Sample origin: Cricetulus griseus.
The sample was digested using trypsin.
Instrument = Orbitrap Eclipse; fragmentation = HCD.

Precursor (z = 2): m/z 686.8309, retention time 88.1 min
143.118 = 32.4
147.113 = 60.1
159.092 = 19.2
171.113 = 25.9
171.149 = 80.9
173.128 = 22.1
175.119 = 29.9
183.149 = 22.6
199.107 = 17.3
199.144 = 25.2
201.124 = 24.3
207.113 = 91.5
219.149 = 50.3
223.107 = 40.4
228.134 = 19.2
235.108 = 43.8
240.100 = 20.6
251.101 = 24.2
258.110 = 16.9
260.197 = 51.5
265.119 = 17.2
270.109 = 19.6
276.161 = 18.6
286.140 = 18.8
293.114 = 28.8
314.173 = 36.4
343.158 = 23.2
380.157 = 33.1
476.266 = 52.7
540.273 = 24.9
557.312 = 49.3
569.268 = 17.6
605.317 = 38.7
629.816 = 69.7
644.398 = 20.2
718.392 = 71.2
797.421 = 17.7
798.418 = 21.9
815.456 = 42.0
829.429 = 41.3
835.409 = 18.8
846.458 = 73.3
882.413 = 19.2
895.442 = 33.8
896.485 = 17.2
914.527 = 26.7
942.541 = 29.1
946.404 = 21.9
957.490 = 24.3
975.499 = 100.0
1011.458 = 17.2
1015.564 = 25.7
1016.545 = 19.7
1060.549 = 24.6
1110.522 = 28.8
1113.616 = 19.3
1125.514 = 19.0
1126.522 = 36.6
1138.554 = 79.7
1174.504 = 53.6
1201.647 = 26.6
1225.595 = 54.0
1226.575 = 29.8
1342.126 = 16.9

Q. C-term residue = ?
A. K (lysine).

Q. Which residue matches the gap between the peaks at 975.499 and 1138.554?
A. Between the peaks lies a gap of 163.055, matching tyrosine (Y), for which the residue mass is 163.063.

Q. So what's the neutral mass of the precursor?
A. Take the m/z, subtract 1.00728, multiply what remains by 2, and you get 1371.647 Da.

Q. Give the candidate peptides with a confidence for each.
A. FSYEQLETDLK (99%)

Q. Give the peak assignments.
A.
975.499 → y8
207.113 → a2
1138.554 → y9
846.458 → y7
718.392 → y6
147.113 → y1
1225.595 → y10
476.266 → y4
260.197 → y2
235.108 → b2
829.429 → y7-NH3
605.317 → y5
380.157 → b3-H2O
957.490 → y8-H2O

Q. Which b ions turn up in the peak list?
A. b2.

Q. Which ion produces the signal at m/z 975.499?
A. Ion: y8. m/z: 975.499. Corresponds to the last 8 residues (EQLETDLK), charge 1+.

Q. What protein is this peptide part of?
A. Golgin subfamily B member 1-like isoform 2 (H671_4g12846, A0A061I3D6), residues 3095 to 3105; number of other genes with the same peptide: 4.